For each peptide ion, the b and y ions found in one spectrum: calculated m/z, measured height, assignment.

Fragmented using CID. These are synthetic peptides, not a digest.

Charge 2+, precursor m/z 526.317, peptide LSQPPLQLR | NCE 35
(175.12 2%) "y1"
(201.12 2%) "b2"
(288.20 6%) "y2"
(313.70 7%) "y5^2"
(329.18 8%) "b3"
(362.23 20%) "y6^2"
(416.26 4%) "y3"
(426.23 12%) "b4"
(469.77 3%) "y8^2"
(626.40 6%) "y5"
(636.37 1%) "b6"
(723.45 100%) "y6"
(764.43 1%) "b7"
(851.51 2%) "y7"

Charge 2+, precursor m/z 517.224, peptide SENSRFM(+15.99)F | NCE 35
(166.09 22%) "y1"
(217.08 29%) "b2"
(313.12 19%) "y2"
(331.12 4%) "b3"
(352.17 11%) "y5^2"
(361.17 3%) "b6^2"
(409.19 22%) "y6^2"
(418.16 8%) "b4"
(434.68 84%) "b7^2"
(460.19 64%) "y3"
(473.71 26%) "y7^2"
(574.26 41%) "b5"
(616.29 7%) "y4"
(703.32 19%) "y5"
(721.33 23%) "b6"
(817.37 100%) "y6"
(868.36 30%) "b7"

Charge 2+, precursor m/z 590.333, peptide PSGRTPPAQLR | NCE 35
(175.12 10%) "y1"
(185.09 2%) "b2"
(242.11 4%) "b3"
(288.20 4%) "y2"
(341.21 4%) "y6^2"
(347.19 6%) "b7^2"
(382.71 4%) "b8^2"
(391.73 10%) "y7^2"
(398.21 36%) "b4"
(416.26 10%) "y3"
(446.74 24%) "b9^2"
(469.78 6%) "y8^2"
(487.30 4%) "y4"
(498.29 10%) "y9^2"
(499.26 22%) "b5"
(503.28 10%) "b10^2"
(541.81 12%) "y10^2"
(584.35 8%) "y5"
(681.40 100%) "y6"
(693.37 4%) "b7"
(764.40 22%) "b8"
(782.45 66%) "y7"
(892.46 22%) "b9"
(1005.55 34%) "b10"

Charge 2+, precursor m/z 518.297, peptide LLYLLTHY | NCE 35
(182.08 3%) "y1"
(227.18 31%) "b2"
(319.14 3%) "y2"
(390.24 16%) "b3"
(405.21 10%) "y6^2"
(420.19 11%) "y3"
(427.76 4%) "b7^2"
(461.76 3%) "y7^2"
(503.32 13%) "b4"
(533.27 22%) "y4"
(616.41 8%) "b5"
(646.36 22%) "y5"
(717.45 2%) "b6"
(809.42 100%) "y6"
(854.51 10%) "b7"
(922.50 3%) "y7"

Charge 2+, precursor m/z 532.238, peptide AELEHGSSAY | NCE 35
(182.08 35%) "y1"
(201.09 9%) "b2"
(253.12 9%) "y2"
(314.17 2%) "b3"
(340.15 5%) "y3"
(406.18 2%) "b8^2"
(432.20 22%) "y8^2"
(441.70 16%) "b9^2"
(443.21 3%) "b4"
(484.20 2%) "y5"
(496.72 2%) "y9^2"
(580.27 4%) "b5"
(621.26 6%) "y6"
(637.29 1%) "b6"
(724.33 18%) "b7"
(750.31 8%) "y7"
(811.36 16%) "b8"
(863.39 31%) "y8"
(882.40 100%) "b9"